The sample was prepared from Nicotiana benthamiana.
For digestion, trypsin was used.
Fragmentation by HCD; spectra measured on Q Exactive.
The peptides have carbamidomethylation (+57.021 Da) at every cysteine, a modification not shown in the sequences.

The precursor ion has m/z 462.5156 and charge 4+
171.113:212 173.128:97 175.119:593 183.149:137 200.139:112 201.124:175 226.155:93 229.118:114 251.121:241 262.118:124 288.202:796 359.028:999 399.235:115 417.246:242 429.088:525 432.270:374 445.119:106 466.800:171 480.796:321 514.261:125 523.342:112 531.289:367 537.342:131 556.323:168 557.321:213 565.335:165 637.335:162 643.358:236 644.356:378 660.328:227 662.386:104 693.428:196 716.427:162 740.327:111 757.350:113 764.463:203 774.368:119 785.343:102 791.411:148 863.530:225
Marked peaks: {"y1": 175.119, "y2": 288.202, "y3": 417.246, "y4": 531.289, "y5": 660.328, "y6": 774.368, "b2": 171.113, "b8": 863.530, "b8(2+)": 432.270, "b9(2+)": 480.796, "b10(2+)": 537.342, "y3-18": 399.235, "y4-17": 514.261, "y6-17": 757.350, "internal-AK": 200.139, "internal-KP": 226.155, "internal-PKPEI": 565.335, "internal-PKPEIP": 662.386}
Candidate sequences:
1) VAKPKPEIPINENEIR - 99%
Modifications: none
Molecular formula: C82H139N23O25
Calculated monoisotopic mass: 1846.0312 Da
Mass error: +1.1 ppm
Share of listed intensity explained: 48%
Backbone bonds with an ion: 9 of 15
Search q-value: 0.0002
Measured neutral mass: 1846.033 Da